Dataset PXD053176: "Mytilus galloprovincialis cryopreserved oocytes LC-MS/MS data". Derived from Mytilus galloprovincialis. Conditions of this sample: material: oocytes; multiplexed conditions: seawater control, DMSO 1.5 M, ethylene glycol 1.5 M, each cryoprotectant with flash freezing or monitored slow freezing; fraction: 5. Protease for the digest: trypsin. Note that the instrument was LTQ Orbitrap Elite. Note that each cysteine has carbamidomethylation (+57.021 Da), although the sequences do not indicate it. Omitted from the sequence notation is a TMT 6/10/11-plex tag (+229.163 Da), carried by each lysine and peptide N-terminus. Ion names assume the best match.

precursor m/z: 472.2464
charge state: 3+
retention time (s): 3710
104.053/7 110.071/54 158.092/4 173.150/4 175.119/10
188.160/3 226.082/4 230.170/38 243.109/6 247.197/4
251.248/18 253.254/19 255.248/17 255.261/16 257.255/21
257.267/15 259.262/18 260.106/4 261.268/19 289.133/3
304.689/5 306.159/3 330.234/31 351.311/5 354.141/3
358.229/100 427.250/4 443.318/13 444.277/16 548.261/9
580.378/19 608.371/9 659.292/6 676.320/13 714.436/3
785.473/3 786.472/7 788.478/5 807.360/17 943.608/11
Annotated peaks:
175.119,y(1) +R
306.159,y(2) +M
548.261,y(4) +NQ
676.320,y(5) +Q
807.360,y(6) +M
358.229,b(1) +Q
608.371,b(3) +IH
304.689,b(3)++
158.092,y(1)-NH3
289.133,y(2)-NH3
659.292,y(5)-NH3
330.234,a(1)
443.318,a(2)
580.378,a(3)
243.109,int(QN)
260.106,int(MQ)
104.053,immonium M
110.071,immonium H
230.170,cleaved tag
Peptide matches: {"QIHMQNQMR": "secure, 99%"}
Mods: only the fixed ones; Calculated monoisotopic mass: 1413.7172 Da; Mass error: +0.1 ppm; Matched intensity: 62%; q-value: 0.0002; Source protein: Plasminogen receptor (KT) (MGAL_10B078552, A0A8B6H5B8); Position in protein: 31-39; Organism: Mytilus galloprovincialis; Precursor neutral mass: 1413.717 Da; Order not fixed by the main ion series: I2-H3, N6-Q7